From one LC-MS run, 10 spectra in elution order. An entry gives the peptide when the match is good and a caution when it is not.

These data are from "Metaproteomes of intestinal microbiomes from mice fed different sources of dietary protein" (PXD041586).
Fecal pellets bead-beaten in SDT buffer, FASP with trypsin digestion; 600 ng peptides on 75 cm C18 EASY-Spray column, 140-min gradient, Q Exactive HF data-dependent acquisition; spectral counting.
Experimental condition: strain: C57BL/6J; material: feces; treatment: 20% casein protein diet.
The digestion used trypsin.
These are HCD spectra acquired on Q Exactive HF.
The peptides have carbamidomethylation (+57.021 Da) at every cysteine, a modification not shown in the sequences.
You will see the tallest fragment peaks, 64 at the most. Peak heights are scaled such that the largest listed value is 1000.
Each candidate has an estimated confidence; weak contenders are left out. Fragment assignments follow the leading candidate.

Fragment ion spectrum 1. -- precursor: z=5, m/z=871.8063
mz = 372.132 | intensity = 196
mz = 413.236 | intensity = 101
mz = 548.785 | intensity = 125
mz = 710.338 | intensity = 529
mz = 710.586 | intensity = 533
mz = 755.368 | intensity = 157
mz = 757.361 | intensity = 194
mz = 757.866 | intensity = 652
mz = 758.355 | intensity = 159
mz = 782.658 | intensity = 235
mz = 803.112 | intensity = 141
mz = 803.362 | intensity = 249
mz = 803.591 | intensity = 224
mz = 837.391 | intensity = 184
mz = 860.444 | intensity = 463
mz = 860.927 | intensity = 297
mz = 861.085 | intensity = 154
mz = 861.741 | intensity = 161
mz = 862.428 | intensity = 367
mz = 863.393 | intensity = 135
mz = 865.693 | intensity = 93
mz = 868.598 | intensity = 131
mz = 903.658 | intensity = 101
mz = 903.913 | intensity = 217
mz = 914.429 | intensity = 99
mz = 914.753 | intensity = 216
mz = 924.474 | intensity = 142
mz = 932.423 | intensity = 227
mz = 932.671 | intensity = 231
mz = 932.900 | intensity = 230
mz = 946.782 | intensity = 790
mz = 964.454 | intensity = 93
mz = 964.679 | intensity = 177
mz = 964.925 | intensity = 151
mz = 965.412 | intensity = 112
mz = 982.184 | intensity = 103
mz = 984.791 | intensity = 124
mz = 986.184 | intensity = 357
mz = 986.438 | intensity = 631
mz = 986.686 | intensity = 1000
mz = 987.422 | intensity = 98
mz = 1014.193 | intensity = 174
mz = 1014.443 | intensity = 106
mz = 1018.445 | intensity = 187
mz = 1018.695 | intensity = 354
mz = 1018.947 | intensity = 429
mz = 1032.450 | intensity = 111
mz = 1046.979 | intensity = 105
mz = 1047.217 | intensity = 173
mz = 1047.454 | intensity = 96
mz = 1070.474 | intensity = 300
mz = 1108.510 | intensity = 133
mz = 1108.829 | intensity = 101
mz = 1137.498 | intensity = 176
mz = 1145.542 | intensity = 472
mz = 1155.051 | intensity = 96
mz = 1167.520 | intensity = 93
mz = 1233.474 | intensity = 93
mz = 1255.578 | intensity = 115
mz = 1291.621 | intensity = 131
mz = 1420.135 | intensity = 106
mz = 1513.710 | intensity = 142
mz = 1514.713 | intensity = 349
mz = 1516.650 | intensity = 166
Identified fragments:
| m/z | ion |
|---|---|
| 548.785 | y9++ |
| 755.368 | y13++ |
| 860.444 | y15++ |
| 924.474 | y16++ |
| 1255.578 | y22++ |
| 837.391 | y22+++ |
| 861.085 | y23+++ |
| 914.429 | y24+++ |
| 946.782 | y25+++ |
| 984.791 | y26+++ |
| 1070.474 | y28+++ |
| 413.236 | b4 |
| 1032.450 | b9 |
| 1145.542 | b10 |
| 1516.650 | b13 |
| 1014.443 | b9-H2O |
| 964.925 | b17-NH3++ |
| 372.132 | internal PCN |
Possible sequences:
- GLLESEDCKLPCNPCATTNACDKPIGPCVPNPCVTRPR picked at isotope +1, probability 50%
- GLLESEDCKLPCNPCATTN[Deamidated]ACDKPIGPCVPNPCVTRPR, probability 35%
The 1 Da shift has two readings: isotope or deamidation.

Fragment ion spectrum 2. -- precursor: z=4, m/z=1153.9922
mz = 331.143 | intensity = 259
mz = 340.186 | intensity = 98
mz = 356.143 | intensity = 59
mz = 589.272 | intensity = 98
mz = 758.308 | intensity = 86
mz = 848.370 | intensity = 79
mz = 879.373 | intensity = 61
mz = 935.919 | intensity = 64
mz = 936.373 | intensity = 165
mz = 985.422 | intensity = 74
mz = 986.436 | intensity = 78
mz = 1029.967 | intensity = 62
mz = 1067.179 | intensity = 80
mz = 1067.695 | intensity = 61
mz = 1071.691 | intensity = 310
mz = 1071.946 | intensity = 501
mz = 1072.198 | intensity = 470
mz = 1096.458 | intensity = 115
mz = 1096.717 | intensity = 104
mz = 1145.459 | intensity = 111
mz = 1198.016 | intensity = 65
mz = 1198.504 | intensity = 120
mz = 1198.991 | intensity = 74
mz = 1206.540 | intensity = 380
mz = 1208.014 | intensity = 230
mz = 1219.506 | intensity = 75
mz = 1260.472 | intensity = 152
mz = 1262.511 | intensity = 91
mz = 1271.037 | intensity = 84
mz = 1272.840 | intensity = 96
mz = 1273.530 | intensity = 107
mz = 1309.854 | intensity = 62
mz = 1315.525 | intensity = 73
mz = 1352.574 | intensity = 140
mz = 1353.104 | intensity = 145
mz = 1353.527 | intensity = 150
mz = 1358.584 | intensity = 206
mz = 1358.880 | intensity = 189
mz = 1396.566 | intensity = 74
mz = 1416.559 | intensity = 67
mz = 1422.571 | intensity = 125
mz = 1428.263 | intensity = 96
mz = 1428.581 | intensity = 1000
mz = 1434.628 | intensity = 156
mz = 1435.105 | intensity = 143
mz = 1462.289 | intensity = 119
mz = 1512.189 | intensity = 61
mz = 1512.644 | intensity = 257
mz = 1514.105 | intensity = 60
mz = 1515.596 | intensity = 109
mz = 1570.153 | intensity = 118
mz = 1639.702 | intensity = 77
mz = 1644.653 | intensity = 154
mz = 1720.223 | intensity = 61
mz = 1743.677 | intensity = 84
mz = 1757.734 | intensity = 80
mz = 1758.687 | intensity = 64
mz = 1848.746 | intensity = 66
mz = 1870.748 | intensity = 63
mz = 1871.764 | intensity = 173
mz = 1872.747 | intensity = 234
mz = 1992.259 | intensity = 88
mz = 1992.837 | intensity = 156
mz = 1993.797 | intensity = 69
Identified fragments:
| m/z | ion |
|---|---|
| 589.272 | y5 |
| 848.370 | y7 |
| 985.422 | y8 |
| 1515.596 | y12 |
| 758.308 | y12++ |
| 1644.653 | y13 |
| 1757.734 | y14 |
| 879.373 | y14++ |
| 935.919 | y15++ |
| 1206.540 | y20++ |
| 1271.037 | y21++ |
| 1352.574 | y22++ |
| 1512.189 | y25++ |
| 1428.263 | y35+++ |
| 331.143 | b3 |
| 1428.581 | b24++ |
| 1096.458 | y9-NH3 |
| 1198.016 | y20-NH3++ |
| 340.186 | internal PIE |
| 356.143 | internal EPE |
Possible sequences:
- ACVPIEQCGCYHN[Deamidated]GVYYEPEESVLIENCQQHCVCQPGK, probability 75%
- ACVPIEQCGCYHNGVYYEPEESVLIENCQQHCVCQPGK picked at isotope +1, probability 5%

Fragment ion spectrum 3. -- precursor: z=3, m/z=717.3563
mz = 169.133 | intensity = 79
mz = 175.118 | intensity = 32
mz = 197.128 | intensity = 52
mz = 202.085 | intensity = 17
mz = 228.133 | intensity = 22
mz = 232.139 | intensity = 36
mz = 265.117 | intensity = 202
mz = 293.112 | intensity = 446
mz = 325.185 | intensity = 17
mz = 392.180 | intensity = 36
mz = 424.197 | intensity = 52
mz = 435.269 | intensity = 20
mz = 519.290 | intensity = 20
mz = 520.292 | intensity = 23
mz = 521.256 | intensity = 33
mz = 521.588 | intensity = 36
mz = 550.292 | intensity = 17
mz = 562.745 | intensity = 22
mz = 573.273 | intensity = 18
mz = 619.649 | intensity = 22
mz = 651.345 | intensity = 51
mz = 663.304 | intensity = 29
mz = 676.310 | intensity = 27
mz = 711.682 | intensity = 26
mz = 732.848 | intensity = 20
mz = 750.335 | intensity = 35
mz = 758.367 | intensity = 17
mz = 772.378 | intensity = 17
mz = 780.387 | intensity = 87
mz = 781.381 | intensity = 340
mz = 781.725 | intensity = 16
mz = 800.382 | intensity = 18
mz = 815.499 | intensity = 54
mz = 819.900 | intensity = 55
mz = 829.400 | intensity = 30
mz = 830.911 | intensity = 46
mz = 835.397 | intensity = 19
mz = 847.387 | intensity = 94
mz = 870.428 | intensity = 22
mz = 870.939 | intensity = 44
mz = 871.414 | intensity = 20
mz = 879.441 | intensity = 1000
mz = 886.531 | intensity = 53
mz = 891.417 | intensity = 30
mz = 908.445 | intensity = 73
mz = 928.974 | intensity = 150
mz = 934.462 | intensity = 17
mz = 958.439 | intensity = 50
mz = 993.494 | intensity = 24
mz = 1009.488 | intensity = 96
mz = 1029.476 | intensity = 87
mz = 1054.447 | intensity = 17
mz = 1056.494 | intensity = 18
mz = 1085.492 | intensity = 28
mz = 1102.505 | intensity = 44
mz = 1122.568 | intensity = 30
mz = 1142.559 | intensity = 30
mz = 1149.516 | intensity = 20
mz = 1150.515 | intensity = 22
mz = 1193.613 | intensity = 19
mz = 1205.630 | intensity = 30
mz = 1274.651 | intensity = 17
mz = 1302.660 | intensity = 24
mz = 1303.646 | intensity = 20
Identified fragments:
| m/z | ion |
|---|---|
| 175.118 | y1 |
| 830.911 | y16++ |
| 800.382 | b16++ |
| 934.462 | y9-NH3 |
| 1009.488 | y20-NH3++ |
Possible sequences:
- ISASEHLTAETGSSDLSSSLR picked at isotope +2, probability 40%

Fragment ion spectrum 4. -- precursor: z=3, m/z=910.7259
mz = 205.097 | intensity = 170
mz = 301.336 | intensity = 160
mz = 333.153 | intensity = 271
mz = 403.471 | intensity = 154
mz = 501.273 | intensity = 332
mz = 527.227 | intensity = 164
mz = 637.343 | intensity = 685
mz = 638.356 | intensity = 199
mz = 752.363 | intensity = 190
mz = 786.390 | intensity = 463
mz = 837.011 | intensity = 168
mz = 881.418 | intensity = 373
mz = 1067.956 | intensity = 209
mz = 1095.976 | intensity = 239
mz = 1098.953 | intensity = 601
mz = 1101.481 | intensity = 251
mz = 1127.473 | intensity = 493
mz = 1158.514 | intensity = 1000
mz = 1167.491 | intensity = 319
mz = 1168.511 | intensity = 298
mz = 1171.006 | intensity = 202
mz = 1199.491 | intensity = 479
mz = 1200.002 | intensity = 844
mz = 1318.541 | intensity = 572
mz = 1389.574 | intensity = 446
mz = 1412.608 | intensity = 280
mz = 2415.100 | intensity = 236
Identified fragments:
| m/z | ion |
|---|---|
| 637.343 | y4 |
| 752.363 | y5 |
| 881.418 | y6 |
| 1101.481 | y8 |
| 1158.514 | y9 |
| 1318.541 | y10 |
| 1389.574 | y11 |
| 1098.953 | y18++ |
| 1171.006 | y20++ |
| 1199.491 | y21++ |
| 205.097 | b2 |
| 333.153 | b3 |
| 1127.473 | b11 |
| 1412.608 | b14 |
| 1200.002 | y21++ isotope |
Possible sequences:
- FGQGSGPIVM[Oxidation]DDVACGGYEDYLWR with a sodium ion in place of a proton (+21.982 Da) (unlocalised), probability 90%

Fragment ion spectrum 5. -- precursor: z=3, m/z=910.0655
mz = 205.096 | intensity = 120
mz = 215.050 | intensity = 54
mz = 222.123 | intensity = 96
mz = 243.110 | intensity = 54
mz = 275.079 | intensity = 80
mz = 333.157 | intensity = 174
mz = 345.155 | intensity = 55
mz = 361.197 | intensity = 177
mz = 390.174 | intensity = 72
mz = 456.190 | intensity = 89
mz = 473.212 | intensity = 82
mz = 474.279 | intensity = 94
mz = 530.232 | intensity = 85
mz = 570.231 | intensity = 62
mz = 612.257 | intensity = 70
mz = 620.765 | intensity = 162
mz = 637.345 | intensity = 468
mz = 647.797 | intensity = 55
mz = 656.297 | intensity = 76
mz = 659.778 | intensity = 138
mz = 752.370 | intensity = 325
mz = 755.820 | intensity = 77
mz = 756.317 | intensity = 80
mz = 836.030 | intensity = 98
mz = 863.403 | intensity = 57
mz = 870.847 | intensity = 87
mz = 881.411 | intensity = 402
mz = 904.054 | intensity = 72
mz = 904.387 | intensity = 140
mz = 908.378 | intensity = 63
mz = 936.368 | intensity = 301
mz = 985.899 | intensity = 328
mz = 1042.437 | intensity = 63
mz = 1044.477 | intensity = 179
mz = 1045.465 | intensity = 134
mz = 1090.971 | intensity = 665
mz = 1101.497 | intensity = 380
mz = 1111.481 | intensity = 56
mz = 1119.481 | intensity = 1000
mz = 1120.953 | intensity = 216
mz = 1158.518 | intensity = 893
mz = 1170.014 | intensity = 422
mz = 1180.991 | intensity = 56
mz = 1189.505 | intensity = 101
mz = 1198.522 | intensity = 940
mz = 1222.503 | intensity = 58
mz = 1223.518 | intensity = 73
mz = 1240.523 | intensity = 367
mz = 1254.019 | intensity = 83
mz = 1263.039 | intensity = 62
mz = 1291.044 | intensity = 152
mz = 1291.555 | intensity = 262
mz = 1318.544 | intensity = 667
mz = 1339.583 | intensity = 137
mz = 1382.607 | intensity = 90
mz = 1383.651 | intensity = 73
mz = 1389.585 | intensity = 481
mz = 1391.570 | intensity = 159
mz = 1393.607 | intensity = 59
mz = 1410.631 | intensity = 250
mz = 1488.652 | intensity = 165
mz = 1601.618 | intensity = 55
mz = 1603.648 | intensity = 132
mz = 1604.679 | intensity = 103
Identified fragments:
| m/z | ion |
|---|---|
| 361.197 | y2 |
| 474.279 | y3 |
| 637.345 | y4 |
| 752.370 | y5 |
| 881.411 | y6 |
| 1044.477 | y7 |
| 1101.497 | y8 |
| 1158.518 | y9 |
| 1318.544 | y10 |
| 659.778 | y10++ |
| 1389.585 | y11 |
| 1488.652 | y12 |
| 870.847 | y14++ |
| 936.368 | y15++ |
| 985.899 | y16++ |
| 1042.437 | y17++ |
| 1090.971 | y18++ |
| 1119.481 | y19++ |
| 1170.014 | y20++ |
| 1198.522 | y21++ |
| 1291.044 | y23++ |
| 205.096 | b2 |
| 333.157 | b3 |
| 390.174 | b4 |
| 1240.523 | b12 |
| 1339.583 | b13 |
| 1410.631 | b14 |
| 863.403 | y6-H2O |
| 1189.505 | y21-H2O++ |
| 1254.019 | y22-NH3++ |
| 473.212 | b5-H2O |
| 530.232 | b6-H2O |
| 1222.503 | b12-H2O |
| 1393.607 | b14-NH3 |
| 904.054 | prec-H2O+++ |
| 904.387 | prec-NH3+++ |
| 243.110 | internal GQG |
| 275.079 | internal CGG |
| 1291.555 | y23++ isotope |
Possible sequences:
- FGQGTGPIVMDDVACGGYEDYLWR with a sodium ion in place of a proton (+21.982 Da) (unlocalised), probability 90%

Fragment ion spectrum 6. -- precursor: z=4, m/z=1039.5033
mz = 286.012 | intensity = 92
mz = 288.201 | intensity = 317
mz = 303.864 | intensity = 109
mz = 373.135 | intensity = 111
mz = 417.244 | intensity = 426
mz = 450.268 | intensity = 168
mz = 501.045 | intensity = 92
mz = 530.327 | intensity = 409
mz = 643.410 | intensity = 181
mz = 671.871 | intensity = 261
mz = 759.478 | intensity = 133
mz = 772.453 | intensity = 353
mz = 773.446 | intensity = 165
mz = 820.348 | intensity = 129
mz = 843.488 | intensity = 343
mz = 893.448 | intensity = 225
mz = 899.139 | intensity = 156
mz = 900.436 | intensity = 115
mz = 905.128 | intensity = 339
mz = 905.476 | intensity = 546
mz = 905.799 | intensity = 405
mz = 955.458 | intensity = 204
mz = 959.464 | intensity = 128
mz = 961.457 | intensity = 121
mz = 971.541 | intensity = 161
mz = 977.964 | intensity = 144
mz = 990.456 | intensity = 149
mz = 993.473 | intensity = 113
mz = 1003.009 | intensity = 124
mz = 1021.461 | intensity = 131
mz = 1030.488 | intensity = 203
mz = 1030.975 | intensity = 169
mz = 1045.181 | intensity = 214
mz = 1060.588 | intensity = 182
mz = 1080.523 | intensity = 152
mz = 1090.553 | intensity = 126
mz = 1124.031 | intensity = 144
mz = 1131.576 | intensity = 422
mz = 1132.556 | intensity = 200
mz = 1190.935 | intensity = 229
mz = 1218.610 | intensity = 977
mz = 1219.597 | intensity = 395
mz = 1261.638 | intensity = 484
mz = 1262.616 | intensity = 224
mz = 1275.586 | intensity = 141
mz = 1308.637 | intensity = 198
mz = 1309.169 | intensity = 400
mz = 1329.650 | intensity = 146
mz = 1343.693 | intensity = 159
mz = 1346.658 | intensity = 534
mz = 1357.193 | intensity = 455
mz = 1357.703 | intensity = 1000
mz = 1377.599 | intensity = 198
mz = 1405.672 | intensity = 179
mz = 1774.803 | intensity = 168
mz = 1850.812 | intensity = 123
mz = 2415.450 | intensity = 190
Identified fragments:
| m/z | ion |
|---|---|
| 288.201 | y2 |
| 417.244 | y3 |
| 530.327 | y4 |
| 643.410 | y5 |
| 772.453 | y6 |
| 843.488 | y7 |
| 971.541 | y8 |
| 1131.576 | y9 |
| 1218.610 | y10 |
| 1346.658 | y11 |
| 820.348 | b6 |
| 1329.650 | y11-NH3 |
| 1030.975 | b17-NH3++ |
Possible sequences:
- EVEEWFTTQSEELNKQVVSSSEQLQSCQAEIIELR picked at isotope +1, probability 80%
- EVEEWFTTQSEELN[Deamidated]KQVVSSSEQLQSCQAEIIELR, probability 5%
The 1 Da shift has two readings: isotope or deamidation.

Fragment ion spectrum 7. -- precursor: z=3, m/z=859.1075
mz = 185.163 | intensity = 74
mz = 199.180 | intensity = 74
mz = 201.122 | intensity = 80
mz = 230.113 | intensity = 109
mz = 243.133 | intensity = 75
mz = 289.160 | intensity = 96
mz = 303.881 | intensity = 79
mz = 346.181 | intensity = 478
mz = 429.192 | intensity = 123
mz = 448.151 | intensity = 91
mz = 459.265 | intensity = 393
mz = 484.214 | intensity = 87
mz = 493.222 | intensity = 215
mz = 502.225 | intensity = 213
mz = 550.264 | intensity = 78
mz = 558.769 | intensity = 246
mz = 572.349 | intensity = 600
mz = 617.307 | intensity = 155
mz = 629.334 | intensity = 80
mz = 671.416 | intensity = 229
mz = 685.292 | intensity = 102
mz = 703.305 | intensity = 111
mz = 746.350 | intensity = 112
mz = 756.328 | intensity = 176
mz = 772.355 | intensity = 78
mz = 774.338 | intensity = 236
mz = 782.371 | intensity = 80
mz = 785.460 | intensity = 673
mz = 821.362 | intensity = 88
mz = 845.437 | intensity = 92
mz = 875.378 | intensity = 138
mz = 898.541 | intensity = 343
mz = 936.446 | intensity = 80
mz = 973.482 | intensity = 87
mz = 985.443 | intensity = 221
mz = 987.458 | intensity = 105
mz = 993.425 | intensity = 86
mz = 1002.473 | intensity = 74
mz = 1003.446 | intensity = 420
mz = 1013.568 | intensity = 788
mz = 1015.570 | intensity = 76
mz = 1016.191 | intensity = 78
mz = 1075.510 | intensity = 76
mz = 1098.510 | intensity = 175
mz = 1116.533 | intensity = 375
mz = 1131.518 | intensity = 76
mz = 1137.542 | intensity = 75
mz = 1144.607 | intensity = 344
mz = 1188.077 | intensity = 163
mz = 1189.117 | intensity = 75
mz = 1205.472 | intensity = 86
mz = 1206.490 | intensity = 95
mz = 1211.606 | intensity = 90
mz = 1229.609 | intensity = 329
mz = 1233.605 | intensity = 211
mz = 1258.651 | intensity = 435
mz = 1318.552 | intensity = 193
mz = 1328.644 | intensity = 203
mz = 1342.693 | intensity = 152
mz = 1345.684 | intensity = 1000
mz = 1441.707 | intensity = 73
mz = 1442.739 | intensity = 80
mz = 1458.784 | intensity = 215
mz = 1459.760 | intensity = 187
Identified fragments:
| m/z | ion |
|---|---|
| 289.160 | y3 |
| 346.181 | y4 |
| 459.265 | y5 |
| 572.349 | y6 |
| 671.416 | y7 |
| 785.460 | y8 |
| 898.541 | y9 |
| 1013.568 | y10 |
| 1144.607 | y11 |
| 1258.651 | y12 |
| 1345.684 | y13 |
| 703.305 | b6 |
| 774.338 | b7 |
| 1003.446 | b9 |
| 502.225 | b9++ |
| 1116.533 | b10 |
| 558.769 | b10++ |
| 1229.609 | b11 |
| 1328.644 | y13-NH3 |
| 685.292 | b6-H2O |
| 756.328 | b7-H2O |
| 429.192 | b8-H2O++ |
| 985.443 | b9-H2O |
| 493.222 | b9-H2O++ |
| 1098.510 | b10-H2O |
| 1211.606 | b11-H2O |
| 772.355 | b14-H2O++ |
| 746.350 | a7 |
| 201.122 | internal IS |
| 230.113 | internal TQ |
| 448.151 | internal SNMD |
Possible sequences:
- EGCKDIATQLISNMDINVILGGGR picked at isotope +1, probability 99%
Formula: C107H184N32O37S2
Calculated monoisotopic mass: 2573.2942 Da

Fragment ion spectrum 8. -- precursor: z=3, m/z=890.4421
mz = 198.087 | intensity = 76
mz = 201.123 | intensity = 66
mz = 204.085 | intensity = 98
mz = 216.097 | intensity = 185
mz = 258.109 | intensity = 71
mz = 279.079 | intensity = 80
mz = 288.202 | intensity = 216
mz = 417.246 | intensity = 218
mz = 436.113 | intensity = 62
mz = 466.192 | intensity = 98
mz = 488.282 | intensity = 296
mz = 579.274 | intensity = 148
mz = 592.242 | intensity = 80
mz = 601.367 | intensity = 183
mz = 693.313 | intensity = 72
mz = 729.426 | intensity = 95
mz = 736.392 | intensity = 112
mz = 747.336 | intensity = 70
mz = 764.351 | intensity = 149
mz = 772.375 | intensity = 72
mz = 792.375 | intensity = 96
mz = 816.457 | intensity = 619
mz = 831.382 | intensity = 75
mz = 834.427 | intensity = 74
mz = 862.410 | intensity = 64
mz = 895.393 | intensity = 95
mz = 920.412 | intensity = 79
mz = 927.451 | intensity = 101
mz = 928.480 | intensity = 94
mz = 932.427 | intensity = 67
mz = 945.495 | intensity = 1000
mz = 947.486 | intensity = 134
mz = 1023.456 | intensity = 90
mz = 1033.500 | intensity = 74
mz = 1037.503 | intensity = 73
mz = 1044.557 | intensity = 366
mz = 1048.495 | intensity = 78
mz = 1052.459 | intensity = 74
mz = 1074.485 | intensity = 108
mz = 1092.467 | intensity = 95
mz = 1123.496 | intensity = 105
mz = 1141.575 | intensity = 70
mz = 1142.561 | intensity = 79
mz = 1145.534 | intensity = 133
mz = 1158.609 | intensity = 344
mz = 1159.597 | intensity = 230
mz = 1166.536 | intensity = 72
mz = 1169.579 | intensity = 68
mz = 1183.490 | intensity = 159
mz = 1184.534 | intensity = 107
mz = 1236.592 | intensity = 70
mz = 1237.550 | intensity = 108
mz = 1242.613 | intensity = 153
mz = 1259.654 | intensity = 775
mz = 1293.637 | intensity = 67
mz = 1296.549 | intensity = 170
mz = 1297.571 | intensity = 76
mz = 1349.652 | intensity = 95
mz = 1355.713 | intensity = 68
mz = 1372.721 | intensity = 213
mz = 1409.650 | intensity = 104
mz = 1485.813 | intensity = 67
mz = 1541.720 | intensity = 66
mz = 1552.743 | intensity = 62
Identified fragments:
| m/z | ion |
|---|---|
| 288.202 | y2 |
| 417.246 | y3 |
| 488.282 | y4 |
| 601.367 | y5 |
| 729.426 | y6 |
| 816.457 | y7 |
| 945.495 | y8 |
| 1044.557 | y9 |
| 1158.609 | y10 |
| 1259.654 | y11 |
| 1372.721 | y12 |
| 1485.813 | y13 |
| 466.192 | b4 |
| 579.274 | b5 |
| 764.351 | b7 |
| 895.393 | b8 |
| 1023.456 | b9 |
| 1183.490 | b10 |
| 1296.549 | b11 |
| 1409.650 | b12 |
| 928.480 | y8-NH3 |
| 1141.575 | y10-NH3 |
| 1242.613 | y11-NH3 |
| 1355.713 | y12-NH3 |
| 747.336 | b7-NH3 |
| 198.087 | internal SQ-H2O |
| 216.097 | internal SQ |
Possible sequences:
- YSSQLGQMQCLITNVESQLAEIR picked at isotope +1, probability 99%
Formula: C112H186N32O39S2
Calculated monoisotopic mass: 2667.2996 Da

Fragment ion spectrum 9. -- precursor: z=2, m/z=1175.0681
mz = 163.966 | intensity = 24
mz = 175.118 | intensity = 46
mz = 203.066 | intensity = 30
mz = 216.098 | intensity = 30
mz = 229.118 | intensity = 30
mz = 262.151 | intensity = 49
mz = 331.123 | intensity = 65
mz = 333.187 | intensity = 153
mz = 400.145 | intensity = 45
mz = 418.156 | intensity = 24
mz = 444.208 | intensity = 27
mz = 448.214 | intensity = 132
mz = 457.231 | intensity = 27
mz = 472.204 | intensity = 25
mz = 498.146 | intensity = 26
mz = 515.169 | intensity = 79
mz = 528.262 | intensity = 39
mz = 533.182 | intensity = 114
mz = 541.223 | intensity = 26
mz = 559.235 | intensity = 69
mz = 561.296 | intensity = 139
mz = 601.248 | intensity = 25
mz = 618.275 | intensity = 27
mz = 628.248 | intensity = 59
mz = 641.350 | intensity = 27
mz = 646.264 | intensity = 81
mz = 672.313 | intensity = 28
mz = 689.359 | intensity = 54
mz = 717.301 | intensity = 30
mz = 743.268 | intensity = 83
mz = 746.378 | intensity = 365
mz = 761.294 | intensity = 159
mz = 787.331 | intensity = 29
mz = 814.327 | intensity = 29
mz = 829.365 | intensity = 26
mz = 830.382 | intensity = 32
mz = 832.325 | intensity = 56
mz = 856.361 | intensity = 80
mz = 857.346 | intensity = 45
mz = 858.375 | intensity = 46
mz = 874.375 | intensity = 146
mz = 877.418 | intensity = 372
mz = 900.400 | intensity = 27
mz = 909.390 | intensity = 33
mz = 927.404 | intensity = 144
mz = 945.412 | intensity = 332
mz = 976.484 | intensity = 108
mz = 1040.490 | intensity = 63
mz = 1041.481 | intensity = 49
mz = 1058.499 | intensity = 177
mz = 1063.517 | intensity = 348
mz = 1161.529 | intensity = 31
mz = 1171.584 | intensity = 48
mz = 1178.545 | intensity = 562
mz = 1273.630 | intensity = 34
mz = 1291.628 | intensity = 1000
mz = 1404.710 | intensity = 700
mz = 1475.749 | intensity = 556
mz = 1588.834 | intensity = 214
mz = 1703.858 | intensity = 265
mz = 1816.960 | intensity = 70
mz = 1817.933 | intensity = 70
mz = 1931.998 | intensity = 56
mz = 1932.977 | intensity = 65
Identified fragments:
| m/z | ion |
|---|---|
| 175.118 | y1 |
| 262.151 | y2 |
| 333.187 | y3 |
| 448.214 | y4 |
| 561.296 | y5 |
| 689.359 | y6 |
| 746.378 | y7 |
| 877.418 | y8 |
| 976.484 | y9 |
| 1063.517 | y10 |
| 1178.545 | y11 |
| 1291.628 | y12 |
| 1404.710 | y13 |
| 1475.749 | y14 |
| 1588.834 | y15 |
| 1703.858 | y16 |
| 203.066 | b2 |
| 418.156 | b4 |
| 533.182 | b5 |
| 646.264 | b6 |
| 761.294 | b7 |
| 874.375 | b8 |
| 945.412 | b9 |
| 1058.499 | b10 |
| 1171.584 | b11 |
| 400.145 | b4-H2O |
| 515.169 | b5-H2O |
| 856.361 | b8-H2O |
| 857.346 | b8-NH3 |
| 927.404 | b9-H2O |
| 1040.490 | b10-H2O |
| 1041.481 | b10-NH3 |
| 618.275 | a6 |
| 216.098 | internal SQ |
| 229.118 | internal DL |
| 331.123 | internal DSQ |
| 444.208 | internal SQDL |
| 457.231 | internal DLDL |
| 472.204 | internal QDLD |
Possible sequences:
- SDSQDLDLAILDSVMGQLDASR, probability 98%
Formula: C96H161N27O39S
Calculated monoisotopic mass: 2348.1166 Da

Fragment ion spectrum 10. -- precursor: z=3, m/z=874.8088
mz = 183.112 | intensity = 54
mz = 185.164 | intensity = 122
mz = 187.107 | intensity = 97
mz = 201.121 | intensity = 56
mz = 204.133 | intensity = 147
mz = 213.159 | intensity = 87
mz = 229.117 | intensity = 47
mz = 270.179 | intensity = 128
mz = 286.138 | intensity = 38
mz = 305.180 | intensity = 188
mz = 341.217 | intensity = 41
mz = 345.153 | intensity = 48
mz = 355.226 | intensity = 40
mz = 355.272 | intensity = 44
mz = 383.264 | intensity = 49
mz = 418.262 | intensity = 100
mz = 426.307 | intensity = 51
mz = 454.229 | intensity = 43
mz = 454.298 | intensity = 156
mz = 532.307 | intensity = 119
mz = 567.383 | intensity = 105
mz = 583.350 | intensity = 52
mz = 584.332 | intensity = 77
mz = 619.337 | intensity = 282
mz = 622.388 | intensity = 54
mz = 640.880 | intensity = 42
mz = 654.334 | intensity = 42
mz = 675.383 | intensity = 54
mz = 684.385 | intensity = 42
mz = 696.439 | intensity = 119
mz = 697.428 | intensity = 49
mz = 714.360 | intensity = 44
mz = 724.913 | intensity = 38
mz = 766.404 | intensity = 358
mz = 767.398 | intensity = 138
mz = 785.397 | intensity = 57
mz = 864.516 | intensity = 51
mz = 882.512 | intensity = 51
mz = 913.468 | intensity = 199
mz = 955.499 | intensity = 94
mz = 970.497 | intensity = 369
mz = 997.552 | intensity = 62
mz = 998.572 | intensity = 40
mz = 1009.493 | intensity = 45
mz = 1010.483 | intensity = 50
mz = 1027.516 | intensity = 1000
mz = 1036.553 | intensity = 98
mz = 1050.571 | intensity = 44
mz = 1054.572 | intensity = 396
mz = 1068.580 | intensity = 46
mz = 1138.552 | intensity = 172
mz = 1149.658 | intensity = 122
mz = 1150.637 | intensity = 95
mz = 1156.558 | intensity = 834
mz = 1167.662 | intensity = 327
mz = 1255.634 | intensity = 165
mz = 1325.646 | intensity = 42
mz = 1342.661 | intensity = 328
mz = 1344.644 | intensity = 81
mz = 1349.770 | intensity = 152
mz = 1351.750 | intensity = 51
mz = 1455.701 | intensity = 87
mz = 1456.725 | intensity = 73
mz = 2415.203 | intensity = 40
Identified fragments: none
Possible sequences: none found